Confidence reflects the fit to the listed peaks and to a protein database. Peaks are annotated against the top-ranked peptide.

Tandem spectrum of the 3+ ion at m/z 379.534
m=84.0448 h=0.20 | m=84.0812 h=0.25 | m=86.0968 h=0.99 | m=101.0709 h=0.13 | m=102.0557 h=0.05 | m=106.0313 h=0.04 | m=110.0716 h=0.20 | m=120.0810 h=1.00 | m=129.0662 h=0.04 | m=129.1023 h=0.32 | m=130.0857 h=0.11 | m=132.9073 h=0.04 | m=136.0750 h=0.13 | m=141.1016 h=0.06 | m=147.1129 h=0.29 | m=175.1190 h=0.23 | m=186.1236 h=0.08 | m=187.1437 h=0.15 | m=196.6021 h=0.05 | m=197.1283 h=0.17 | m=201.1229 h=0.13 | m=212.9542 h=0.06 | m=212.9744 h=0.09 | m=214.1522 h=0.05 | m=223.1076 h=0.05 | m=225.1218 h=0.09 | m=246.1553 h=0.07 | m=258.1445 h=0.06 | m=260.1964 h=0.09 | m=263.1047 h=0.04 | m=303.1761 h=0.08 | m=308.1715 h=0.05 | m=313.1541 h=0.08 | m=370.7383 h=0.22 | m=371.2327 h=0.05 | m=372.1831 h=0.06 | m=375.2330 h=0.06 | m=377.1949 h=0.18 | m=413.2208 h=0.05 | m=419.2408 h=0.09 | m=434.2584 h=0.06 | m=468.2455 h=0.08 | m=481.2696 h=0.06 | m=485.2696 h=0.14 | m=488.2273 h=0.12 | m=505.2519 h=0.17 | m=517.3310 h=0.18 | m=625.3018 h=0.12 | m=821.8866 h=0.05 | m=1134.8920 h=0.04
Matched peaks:
- 84.0448: Imm-E-18
- 84.0812: Imm-K-17
- 86.0968: Imm-L/I
- 101.0709: Imm-Q
- 102.0557: Imm-E
- 120.0810: Imm-F
- 175.1190: y1
- 246.1553: y2
- 258.1445: b2
- 372.1831: b3
- 377.1949: y3
- 468.2455: b4-17
- 485.2696: b4
- 488.2273: y4-17
- 505.2519: y4
Possible identities:
1. KENIFQMAR: near certain, 99%
Mods: none | Formula: C49H81N15O14S | Monoisotopic mass: 1135.5808 Da | Backbone bonds with an ion: 7 of 8 | From protein: Sorting nexin-27 (SNX27, A5PKA5) | Organism: Bos taurus | Neutral mass: 1135.580 Da

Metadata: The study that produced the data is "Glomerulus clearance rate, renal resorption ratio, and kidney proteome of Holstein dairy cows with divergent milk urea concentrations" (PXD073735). The sample was taken from Bos taurus. The sample: strain: German Holstein; material: kidney cortex and medulla; medium: total mixed ration, 15% crude protein. The digesting enzyme was trypsin. Spectrometer: Q Exactive HF.